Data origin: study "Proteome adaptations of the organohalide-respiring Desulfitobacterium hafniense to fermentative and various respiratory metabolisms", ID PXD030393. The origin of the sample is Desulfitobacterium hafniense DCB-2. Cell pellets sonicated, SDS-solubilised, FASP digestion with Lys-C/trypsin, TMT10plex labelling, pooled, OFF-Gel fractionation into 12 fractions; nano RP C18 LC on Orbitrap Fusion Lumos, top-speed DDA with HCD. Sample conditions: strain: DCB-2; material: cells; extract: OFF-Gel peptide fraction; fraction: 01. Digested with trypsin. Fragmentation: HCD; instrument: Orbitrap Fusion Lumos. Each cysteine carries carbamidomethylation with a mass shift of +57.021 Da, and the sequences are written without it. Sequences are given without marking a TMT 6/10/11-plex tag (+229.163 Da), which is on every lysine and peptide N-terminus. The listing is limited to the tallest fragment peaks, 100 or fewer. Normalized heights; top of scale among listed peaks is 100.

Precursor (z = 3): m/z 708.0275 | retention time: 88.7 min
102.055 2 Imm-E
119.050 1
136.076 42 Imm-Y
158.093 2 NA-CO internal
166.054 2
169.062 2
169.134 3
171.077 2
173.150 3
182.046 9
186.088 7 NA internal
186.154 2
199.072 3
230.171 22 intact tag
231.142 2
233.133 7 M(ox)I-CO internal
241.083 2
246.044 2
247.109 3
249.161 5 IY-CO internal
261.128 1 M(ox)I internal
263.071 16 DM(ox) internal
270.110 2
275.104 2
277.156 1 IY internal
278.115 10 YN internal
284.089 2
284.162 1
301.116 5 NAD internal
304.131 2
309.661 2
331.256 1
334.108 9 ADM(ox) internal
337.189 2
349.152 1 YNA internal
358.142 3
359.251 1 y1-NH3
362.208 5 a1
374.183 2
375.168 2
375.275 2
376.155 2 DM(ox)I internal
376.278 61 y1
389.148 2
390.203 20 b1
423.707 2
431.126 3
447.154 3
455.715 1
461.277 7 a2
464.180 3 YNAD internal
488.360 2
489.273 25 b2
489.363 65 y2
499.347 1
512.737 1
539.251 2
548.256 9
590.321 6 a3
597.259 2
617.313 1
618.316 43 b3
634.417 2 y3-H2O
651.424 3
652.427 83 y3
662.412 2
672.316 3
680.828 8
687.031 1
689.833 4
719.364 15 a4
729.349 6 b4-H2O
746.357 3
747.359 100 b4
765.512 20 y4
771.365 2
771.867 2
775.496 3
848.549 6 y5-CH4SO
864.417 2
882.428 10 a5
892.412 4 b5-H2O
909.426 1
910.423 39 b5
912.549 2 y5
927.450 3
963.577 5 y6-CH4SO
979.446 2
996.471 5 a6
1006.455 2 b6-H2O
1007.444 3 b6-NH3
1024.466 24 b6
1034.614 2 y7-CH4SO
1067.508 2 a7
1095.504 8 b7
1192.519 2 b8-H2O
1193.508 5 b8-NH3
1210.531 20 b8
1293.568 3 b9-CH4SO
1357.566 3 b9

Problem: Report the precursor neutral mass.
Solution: 2121.061 Da, the result of (m/z minus 1.00728) times 3.

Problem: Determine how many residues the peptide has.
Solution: The peptide is 13 residues long.

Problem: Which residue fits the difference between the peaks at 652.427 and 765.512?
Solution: Delta = 113.085; match: leucine or isoleucine (L/I) (residue mass 113.084).

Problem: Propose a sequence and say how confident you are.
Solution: CVEEYNADM(ox)IYLK (almost certain)

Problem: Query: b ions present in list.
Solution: b1, b2, b3, b4, b5, b6, b7, b8 and b9.